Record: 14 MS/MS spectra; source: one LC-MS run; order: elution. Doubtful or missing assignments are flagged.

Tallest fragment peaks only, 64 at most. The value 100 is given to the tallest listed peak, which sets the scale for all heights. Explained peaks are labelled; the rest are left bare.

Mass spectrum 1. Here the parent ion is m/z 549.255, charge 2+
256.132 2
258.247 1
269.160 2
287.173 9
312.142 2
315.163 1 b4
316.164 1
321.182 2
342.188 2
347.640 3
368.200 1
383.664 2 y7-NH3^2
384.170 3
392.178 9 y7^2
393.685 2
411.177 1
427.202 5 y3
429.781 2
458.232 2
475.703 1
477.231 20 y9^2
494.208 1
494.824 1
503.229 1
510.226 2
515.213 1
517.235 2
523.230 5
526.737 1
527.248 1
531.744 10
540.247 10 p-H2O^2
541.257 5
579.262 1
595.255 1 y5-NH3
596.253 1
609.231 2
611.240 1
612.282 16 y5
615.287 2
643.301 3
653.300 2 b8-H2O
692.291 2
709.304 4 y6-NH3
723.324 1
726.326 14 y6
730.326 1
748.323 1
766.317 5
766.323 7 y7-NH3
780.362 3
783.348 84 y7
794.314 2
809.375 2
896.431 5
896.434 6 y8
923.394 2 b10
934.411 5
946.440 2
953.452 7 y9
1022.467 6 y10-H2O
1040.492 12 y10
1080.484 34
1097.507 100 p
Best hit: GSGIGNANHN[+0.9840]R, 95%
Modified residues: deamidation on N10

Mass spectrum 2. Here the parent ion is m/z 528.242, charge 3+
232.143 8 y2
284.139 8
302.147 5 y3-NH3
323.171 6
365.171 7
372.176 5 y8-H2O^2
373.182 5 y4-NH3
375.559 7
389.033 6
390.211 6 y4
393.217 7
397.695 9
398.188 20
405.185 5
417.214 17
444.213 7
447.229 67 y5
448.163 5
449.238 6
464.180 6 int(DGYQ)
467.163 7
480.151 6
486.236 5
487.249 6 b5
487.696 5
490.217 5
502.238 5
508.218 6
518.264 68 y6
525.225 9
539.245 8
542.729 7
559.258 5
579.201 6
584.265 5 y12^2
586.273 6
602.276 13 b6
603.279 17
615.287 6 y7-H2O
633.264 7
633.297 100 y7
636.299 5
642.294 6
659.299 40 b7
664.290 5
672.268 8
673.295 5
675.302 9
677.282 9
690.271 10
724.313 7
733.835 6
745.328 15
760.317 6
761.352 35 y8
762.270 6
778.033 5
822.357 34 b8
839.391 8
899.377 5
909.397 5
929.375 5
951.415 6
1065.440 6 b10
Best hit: TGKEADGYQN[+0.9840]AGASGR, 95%
Modified residues: deamidation on N10

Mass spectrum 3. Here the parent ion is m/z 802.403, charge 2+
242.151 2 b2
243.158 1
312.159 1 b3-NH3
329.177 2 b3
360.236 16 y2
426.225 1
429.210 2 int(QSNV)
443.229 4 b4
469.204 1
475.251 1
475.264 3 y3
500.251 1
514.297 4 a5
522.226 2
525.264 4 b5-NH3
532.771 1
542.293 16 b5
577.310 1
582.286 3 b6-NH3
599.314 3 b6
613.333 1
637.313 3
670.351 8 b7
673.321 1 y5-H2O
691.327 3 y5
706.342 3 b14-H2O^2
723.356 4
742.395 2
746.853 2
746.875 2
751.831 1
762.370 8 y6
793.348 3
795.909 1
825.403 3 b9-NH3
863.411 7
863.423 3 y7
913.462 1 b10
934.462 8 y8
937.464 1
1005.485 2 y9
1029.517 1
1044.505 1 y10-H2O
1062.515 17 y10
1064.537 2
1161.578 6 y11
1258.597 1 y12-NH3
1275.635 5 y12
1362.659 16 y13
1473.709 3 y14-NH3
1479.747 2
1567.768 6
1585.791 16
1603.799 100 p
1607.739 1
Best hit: IQSNVGAATADTDK[+57.0215]R, 75% or something else, 25%

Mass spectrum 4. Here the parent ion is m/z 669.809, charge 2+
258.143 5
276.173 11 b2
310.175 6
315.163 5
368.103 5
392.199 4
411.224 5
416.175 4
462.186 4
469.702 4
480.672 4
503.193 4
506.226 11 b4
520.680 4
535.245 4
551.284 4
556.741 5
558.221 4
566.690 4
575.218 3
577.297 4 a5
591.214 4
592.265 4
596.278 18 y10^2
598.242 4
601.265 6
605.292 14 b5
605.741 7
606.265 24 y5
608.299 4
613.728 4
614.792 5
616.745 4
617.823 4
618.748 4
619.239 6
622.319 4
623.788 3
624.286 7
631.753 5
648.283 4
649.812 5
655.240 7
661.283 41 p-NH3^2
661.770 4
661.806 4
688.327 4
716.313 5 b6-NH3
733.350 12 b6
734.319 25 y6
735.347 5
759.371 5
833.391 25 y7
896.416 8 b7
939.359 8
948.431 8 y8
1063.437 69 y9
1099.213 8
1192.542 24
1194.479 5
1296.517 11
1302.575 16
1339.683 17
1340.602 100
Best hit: FKDDVQYGD[-18.0106]NR, 85% or something else, 15%
Modified residues: dehydration on D9

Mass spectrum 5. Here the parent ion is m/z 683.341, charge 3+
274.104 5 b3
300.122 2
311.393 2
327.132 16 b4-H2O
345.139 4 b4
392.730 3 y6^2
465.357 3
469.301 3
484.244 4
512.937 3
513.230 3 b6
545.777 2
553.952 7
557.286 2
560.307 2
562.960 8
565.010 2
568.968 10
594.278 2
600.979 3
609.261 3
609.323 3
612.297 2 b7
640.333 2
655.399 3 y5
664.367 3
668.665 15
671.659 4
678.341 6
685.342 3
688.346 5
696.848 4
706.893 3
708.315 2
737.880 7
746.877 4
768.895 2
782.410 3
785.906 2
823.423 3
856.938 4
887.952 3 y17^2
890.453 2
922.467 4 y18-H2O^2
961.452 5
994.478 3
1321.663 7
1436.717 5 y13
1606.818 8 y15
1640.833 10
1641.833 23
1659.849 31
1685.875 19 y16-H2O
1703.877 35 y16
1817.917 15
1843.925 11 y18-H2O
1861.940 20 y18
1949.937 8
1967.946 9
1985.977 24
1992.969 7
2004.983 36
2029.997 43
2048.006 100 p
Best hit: GESAPAVATGDGVKEPLNRR plus an aluminium ion in place of three protons (+23.958 Da), site not determined, 40% or something else, 60%

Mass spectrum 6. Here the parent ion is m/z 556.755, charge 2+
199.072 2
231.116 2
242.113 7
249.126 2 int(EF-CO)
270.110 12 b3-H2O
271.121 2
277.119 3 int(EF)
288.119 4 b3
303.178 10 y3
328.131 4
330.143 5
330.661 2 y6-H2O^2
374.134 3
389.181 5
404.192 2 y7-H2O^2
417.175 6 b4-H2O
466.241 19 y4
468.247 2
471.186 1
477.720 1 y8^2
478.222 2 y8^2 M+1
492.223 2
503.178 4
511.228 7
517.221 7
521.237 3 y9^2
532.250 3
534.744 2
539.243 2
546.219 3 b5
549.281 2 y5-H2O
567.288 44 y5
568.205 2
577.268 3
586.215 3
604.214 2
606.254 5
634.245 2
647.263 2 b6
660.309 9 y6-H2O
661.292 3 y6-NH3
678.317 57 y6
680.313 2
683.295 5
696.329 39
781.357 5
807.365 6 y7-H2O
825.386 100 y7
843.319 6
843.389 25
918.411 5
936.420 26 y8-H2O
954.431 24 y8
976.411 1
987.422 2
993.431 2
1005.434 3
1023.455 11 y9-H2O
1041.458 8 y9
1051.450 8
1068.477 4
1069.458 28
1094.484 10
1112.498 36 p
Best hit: ASEFE[-18.0106]TYGAR, 85% or something else, 15%
Modified residues: dehydration on E5

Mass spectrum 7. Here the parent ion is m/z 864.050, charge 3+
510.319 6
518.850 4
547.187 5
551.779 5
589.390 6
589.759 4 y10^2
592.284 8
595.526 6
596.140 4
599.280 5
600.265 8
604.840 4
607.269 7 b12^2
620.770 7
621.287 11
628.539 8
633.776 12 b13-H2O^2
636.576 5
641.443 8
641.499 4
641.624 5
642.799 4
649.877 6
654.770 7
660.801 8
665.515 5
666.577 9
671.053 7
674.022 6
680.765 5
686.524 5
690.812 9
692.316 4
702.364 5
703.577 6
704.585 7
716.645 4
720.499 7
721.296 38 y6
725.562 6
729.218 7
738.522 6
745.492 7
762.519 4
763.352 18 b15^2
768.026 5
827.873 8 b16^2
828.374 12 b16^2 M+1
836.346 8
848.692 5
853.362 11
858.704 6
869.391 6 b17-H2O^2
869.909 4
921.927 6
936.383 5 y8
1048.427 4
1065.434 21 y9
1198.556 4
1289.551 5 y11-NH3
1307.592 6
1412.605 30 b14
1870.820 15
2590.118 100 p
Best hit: EDTC[+57.0215]ARPTPGAGAQIETNPGN[-17.0265]C[+57.0215]YK, 25% or something else, 75%

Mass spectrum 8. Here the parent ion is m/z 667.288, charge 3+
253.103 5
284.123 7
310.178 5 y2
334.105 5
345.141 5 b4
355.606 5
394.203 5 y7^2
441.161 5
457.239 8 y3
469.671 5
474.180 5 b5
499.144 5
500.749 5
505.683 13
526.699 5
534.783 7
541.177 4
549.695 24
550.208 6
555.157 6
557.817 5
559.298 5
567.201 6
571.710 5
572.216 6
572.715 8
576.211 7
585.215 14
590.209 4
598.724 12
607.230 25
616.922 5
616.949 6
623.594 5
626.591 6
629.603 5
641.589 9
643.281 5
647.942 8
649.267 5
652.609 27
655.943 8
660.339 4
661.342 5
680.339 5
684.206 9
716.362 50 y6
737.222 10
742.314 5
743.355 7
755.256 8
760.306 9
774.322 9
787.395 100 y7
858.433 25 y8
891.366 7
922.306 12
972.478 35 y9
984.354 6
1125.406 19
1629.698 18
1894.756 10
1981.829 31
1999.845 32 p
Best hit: ASDAETEATQNAAGTTFYK with an aluminium ion in place of three protons (+23.958 Da); the site is not settled, 40% or something else, 60%

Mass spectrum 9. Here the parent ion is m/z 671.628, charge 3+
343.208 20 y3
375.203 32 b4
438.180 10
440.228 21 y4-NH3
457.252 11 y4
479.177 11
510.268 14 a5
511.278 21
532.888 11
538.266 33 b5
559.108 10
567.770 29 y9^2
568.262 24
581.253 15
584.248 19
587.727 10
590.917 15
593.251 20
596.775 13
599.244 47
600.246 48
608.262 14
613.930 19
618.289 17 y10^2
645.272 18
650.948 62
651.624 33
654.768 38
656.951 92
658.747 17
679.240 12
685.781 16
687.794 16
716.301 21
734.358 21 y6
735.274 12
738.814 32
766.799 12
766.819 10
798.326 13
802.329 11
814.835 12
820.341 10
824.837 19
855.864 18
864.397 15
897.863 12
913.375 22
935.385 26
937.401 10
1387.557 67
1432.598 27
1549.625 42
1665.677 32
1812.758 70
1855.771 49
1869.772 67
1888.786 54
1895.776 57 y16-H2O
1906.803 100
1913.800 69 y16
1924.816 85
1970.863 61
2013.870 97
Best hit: VGFAYTDTDRENYNPAR + an aluminium ion in place of three protons (+23.958 Da) (site open), 90%

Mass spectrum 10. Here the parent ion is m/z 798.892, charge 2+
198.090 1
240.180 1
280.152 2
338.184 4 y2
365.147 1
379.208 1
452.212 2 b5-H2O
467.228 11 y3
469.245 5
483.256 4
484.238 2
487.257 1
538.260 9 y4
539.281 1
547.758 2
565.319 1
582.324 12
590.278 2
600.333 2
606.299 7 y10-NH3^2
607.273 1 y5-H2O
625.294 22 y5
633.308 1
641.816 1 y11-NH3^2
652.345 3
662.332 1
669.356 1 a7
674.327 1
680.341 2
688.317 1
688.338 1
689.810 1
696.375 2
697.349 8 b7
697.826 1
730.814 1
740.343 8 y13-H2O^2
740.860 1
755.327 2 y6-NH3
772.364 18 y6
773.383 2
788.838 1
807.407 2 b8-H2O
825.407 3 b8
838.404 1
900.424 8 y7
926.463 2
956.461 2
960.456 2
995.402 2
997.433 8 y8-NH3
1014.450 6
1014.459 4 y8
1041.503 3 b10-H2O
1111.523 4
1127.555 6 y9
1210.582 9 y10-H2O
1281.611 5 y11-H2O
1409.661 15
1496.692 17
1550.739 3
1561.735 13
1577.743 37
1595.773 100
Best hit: VSQ[-17.0265]ATLNQFSAEYR, 20% or VSQATLN[-17.0265]QFSAEYR, 10% or something else, 70%
These differ only in where the modification sits.

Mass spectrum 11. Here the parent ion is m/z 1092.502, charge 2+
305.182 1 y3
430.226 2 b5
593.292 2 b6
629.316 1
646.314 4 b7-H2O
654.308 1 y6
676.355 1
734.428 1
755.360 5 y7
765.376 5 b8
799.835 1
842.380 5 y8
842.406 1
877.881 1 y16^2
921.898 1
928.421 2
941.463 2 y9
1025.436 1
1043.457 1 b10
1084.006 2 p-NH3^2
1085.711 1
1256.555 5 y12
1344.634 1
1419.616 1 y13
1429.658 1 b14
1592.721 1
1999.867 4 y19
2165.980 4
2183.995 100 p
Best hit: ALTGSYATYDAQ[+0.9840]VSTGYETGK, 95%
Modified residues: deamidation on Q12

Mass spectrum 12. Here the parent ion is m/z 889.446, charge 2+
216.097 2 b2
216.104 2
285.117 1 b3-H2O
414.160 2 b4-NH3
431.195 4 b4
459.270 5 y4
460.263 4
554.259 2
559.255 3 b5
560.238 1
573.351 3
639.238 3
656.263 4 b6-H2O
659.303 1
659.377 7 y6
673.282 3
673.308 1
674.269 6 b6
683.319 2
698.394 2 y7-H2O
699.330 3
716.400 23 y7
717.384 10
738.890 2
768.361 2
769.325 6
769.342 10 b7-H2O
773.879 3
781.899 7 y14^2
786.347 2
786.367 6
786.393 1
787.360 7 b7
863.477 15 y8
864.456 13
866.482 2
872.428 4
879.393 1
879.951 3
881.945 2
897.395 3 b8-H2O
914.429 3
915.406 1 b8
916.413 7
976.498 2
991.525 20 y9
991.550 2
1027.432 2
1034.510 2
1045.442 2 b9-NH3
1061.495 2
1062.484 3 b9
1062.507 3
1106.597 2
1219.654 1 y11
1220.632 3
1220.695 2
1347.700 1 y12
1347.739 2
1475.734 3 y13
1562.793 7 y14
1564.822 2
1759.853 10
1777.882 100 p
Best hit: SQSQQN[+0.9840]IQFGSLNIGR, 90% or SQSQQ[+0.9840]NIQFGSLNIGR, 5%
These differ only in where the modification sits.
Modified residues: deamidation on N6

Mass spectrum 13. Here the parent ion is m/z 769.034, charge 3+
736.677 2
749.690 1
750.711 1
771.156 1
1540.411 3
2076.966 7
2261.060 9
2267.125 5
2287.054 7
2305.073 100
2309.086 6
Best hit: unassigned

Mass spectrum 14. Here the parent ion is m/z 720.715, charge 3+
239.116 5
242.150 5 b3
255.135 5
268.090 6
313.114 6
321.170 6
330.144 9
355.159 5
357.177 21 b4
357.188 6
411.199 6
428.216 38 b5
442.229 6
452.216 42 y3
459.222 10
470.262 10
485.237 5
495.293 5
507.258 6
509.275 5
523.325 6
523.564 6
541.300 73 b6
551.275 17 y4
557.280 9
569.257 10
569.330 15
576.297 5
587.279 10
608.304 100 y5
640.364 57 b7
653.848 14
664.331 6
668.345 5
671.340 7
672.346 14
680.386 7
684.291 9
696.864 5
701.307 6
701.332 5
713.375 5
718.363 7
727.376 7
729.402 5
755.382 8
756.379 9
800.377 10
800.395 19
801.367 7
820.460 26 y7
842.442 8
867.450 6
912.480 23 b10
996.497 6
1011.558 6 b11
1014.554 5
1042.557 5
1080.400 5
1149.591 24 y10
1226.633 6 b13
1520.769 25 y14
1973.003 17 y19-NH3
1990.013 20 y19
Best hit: AVADALVSQGVSQNVLGVDW[+3.9949]K, 85% or something else, 15%
Modified residues: oxidation to kynurenine on W20

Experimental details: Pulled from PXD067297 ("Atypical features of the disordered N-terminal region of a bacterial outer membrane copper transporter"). The biological material was derived from Caulobacter vibrioides NA1000. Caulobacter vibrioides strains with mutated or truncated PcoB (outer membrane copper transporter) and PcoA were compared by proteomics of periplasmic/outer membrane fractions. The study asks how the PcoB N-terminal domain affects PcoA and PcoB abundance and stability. Sample details: strain: NA1000; medium: PYE. The peptides come from proteins digested with trypsin. MS used: timsTOF Pro.